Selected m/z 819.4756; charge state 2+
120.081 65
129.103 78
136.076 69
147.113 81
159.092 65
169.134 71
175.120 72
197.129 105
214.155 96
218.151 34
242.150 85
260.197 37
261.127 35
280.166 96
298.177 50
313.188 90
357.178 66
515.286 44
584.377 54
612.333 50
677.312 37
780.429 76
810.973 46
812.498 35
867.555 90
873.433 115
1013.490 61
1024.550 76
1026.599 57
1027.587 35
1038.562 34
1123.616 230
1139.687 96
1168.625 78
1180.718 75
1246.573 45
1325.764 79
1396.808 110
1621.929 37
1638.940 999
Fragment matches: 129.103 -> y(1)-18, 147.113 -> y(1), 159.092 -> W immonium, 214.155 -> a(2), 242.150 -> b(2), 260.197 -> y(2), 313.188 -> b(3), 810.973 -> p-17(2+), 812.498 -> y(7), 1026.599 -> y(9), 1139.687 -> y(10), 1325.764 -> y(11), 1396.808 -> y(12)
Best candidate: QLAWLVDRPN(deam)ALIK
Reliability: 0.80

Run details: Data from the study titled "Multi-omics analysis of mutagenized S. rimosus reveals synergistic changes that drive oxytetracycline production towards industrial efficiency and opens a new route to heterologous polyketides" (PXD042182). Species sampled: Streptomyces rimosus subsp. rimosus. Experimental condition: material: cells. Proteolytic enzyme: trypsin. For these measurements the instrument was Q Exactive HF. These are deconvoluted peaks, so an ion of higher charge, the precursor included, can appear at its 1+ m/z.